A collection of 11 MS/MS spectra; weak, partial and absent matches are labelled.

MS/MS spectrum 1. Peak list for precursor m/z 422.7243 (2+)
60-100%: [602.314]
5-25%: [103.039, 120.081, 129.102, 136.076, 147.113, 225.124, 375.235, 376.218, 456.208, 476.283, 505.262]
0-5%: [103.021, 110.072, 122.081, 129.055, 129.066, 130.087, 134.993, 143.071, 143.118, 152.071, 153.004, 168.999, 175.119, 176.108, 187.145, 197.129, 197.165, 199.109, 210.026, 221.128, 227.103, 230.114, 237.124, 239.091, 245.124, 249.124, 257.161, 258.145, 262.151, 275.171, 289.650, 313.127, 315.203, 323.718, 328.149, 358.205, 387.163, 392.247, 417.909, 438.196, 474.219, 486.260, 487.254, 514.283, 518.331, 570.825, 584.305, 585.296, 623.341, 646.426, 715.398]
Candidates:
#1 [Acetyl]-SIPETQK, very strong, 98%
What each peak is:
147.113 → y(1)
275.171 → y(2)
376.218 → y(3)
505.262 → y(4)
602.314 → y(5)
715.398 → y(6)
358.205 → y(6)^2
129.102 → y(1)-18
130.087 → y(1)-17
257.161 → y(2)-18
258.145 → y(2)-17
487.254 → y(4)-18
584.305 → y(5)-18
225.124 → b(2)-18
199.109 → int PE-28
227.103 → int PE
230.114 → int TQ
328.149 → int PET
456.208 → int PETQ

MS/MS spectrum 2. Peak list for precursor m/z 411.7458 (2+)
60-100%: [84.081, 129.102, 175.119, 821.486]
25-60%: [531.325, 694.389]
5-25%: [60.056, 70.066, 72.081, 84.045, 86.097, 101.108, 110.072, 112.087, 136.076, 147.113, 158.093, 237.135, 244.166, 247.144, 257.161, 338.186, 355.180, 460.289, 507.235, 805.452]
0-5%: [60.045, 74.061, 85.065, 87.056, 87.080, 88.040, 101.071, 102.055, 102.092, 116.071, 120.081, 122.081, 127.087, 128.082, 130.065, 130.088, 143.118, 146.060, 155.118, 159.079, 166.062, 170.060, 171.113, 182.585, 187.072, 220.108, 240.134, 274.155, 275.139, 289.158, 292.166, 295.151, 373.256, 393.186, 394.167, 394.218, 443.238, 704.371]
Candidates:
#1 KYASVVR, strong, 95%
What each peak is:
175.119 → y(1)
373.256 → y(3)
460.289 → y(4)
531.325 → y(5)
694.389 → y(6)
292.166 → b(2)
158.093 → y(1)-17
257.161 → y(2)-17
274.155 → b(2)-18
275.139 → b(2)-17
101.108 → a(1)
60.045 → imm S
72.081 → imm V
84.081 → imm K-17
112.087 → imm R-17
136.076 → imm Y

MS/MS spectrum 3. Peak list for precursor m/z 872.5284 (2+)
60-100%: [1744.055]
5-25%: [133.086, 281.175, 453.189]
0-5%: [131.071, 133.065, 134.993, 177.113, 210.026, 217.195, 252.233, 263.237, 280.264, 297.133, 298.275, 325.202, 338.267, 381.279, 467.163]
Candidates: none found

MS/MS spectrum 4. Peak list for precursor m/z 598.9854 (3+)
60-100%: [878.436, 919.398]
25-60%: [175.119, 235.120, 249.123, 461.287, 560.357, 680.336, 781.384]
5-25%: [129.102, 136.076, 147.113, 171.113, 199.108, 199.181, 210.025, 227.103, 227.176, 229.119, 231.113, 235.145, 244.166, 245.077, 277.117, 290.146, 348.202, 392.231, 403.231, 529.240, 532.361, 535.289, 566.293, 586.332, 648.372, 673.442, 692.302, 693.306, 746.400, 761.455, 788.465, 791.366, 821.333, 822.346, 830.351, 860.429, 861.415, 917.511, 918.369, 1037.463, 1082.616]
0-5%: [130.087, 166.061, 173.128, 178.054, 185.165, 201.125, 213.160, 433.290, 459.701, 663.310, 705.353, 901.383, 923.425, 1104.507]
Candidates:
#1 PHLIVLDEPTNYLDR, strong, 90%
What each peak is:
175.119 → y(1)
290.146 → y(2)
403.231 → y(3)
566.293 → y(4)
680.336 → y(5)
781.384 → y(6)
878.436 → y(7)
235.120 → b(2)
348.202 → b(3)
461.287 → b(4)
560.357 → b(5)
673.442 → b(6)
788.465 → b(7)
917.511 → b(8)
663.310 → y(5)-17
860.429 → y(7)-18
861.415 → y(7)-17
433.290 → a(4)
532.361 → a(5)
171.113 → int PT-28
185.165 → int IV-28
199.108 → int PT
199.181 → int LI-28
201.125 → int LD-28
213.160 → int IV
227.103 → int EP
227.176 → int LI
229.119 → int LD
245.077 → int DE
136.076 → imm Y

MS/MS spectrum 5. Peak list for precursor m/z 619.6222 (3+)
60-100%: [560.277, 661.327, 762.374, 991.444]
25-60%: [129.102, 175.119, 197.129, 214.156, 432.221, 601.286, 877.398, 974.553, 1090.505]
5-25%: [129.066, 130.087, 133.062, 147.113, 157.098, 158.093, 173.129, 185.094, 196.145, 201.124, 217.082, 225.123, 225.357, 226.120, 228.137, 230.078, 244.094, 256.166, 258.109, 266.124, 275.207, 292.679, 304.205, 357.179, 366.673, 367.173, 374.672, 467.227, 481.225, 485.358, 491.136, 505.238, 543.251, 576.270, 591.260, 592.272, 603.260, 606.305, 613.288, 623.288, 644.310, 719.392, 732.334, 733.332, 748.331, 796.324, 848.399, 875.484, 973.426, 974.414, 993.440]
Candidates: not identified

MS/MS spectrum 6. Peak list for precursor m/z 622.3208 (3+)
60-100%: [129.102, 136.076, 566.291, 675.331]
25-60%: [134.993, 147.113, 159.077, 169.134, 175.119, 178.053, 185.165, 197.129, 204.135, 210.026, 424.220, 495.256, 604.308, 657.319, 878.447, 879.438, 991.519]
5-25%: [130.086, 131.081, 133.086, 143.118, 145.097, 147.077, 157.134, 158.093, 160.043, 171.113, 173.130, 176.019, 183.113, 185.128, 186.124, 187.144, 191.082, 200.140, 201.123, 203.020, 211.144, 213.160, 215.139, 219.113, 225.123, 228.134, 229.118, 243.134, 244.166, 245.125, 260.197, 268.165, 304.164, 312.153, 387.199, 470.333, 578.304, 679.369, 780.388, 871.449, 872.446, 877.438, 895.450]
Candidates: unassigned

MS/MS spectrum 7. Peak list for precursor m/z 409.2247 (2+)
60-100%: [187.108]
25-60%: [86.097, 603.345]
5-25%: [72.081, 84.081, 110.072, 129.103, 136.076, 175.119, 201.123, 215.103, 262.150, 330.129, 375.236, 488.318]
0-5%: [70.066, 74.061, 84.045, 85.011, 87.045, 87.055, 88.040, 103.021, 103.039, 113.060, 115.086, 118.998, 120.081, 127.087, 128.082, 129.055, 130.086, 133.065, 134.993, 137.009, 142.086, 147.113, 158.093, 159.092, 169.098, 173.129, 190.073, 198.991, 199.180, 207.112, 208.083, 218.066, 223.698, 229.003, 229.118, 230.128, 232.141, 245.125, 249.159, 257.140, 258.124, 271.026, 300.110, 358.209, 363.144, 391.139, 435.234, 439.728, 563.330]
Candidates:
#1 DVDLLSR, moderate, 80%
What each peak is:
175.119 → y(1)
262.150 → y(2)
375.236 → y(3)
488.318 → y(4)
603.345 → y(5)
215.103 → b(2)
330.129 → b(3)
158.093 → y(1)-17
245.125 → y(2)-17
358.209 → y(3)-17
88.040 → a(1)
187.108 → a(2)
173.129 → int LS-28
201.123 → int LS
229.118 → int DL
72.081 → imm V
86.097 → imm L/I

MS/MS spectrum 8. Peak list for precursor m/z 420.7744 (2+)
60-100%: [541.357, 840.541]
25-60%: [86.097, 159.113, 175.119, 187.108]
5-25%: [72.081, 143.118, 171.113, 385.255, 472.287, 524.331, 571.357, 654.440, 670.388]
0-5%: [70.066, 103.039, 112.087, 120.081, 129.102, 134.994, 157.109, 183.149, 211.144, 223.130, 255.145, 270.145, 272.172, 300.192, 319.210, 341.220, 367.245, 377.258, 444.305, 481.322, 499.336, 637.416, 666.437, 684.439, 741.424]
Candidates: unknown

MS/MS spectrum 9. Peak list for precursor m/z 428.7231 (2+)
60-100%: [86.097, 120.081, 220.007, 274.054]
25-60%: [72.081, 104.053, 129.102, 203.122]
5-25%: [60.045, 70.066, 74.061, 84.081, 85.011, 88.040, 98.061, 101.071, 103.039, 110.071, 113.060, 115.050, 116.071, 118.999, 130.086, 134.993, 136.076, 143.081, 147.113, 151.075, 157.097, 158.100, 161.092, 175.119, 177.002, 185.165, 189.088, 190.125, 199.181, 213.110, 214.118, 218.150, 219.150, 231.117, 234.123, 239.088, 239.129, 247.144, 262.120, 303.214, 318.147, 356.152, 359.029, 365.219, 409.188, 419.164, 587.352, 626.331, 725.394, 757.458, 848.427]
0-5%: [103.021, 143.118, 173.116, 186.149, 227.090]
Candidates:
#1 MVNFFAK, moderate, 75%
What each peak is:
147.113 → y(1)
218.150 → y(2)
365.219 → y(3)
626.331 → y(5)
725.394 → y(6)
231.117 → b(2)
129.102 → y(1)-18
130.086 → y(1)-17
203.122 → a(2)
409.188 → int NFF
72.081 → imm V
84.081 → imm K-17
104.053 → imm M
120.081 → imm F

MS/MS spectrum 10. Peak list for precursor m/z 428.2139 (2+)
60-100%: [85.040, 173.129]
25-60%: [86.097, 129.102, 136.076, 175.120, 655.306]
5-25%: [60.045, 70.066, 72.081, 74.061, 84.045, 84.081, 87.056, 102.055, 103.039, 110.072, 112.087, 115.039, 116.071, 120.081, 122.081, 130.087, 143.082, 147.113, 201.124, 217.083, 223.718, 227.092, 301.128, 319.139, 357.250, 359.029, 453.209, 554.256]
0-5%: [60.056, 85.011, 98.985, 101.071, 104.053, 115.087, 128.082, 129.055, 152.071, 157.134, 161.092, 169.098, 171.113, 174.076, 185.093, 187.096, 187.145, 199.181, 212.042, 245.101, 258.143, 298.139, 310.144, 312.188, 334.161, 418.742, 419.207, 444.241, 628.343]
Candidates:
#1 SLTTYDR, weak, 40%
What each peak is:
175.120 → y(1)
453.209 → y(3)
554.256 → y(4)
655.306 → y(5)
201.124 → b(2)
60.045 → a(1)
173.129 → a(2)
419.207 → prec-18^2
74.061 → imm T
86.097 → imm L/I
112.087 → imm R-17
136.076 → imm Y

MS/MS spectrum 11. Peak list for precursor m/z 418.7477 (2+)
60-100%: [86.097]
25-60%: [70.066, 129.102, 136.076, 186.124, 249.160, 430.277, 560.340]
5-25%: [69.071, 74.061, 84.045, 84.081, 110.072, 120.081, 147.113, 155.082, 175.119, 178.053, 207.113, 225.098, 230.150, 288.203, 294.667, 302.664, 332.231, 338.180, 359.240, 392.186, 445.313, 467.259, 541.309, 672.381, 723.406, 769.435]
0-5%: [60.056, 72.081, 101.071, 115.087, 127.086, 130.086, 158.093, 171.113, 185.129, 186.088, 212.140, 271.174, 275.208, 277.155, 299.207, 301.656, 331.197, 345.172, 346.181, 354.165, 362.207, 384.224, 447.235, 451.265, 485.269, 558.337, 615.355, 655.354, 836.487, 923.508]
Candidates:
#1 IYDLGKK, strong, 90%
What each peak is:
147.113 → y(1)
275.208 → y(2)
332.231 → y(3)
445.313 → y(4)
560.340 → y(5)
723.406 → y(6)
362.207 → y(6)^2
277.155 → b(2)
392.186 → b(3)
129.102 → y(1)-18
130.086 → y(1)-17
672.381 → b(6)-18
249.160 → a(2)
836.487 → prec
171.113 → int LG
186.124 → int GK
299.207 → int LGK
84.081 → imm K-17
86.097 → imm L/I
136.076 → imm Y

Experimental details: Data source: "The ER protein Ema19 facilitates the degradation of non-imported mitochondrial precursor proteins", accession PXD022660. The study covers Chlamydomonas reinhardtii and Saccharomyces cerevisiae. Proteolysis was carried out with trypsin. Data were collected on Q Exactive HF. Note that fragments of known charge are reported as if singly charged.